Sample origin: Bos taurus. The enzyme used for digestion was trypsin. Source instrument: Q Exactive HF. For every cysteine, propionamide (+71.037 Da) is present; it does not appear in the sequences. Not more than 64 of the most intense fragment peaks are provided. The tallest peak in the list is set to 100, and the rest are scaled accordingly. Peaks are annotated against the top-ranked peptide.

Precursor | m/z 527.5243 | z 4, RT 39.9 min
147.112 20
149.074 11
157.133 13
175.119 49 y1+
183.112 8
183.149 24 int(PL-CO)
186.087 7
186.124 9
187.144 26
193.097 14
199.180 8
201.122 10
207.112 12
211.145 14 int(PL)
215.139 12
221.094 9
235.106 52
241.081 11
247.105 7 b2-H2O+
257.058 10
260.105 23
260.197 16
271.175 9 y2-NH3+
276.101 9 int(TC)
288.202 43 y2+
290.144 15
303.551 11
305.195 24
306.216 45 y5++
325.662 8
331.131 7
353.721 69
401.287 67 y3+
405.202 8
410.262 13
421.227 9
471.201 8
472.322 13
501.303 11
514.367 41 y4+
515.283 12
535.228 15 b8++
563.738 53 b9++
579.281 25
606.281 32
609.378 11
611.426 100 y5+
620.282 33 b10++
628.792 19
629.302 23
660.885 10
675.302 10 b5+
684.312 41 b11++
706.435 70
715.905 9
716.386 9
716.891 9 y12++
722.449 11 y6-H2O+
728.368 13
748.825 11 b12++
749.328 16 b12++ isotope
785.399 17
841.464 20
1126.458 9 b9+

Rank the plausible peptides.
YTCHVQHEGLQEPLILR [high]

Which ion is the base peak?
You are looking at y5+ at m/z 611.426, which corresponds to the last 5 residues (PLILR), charge 1+.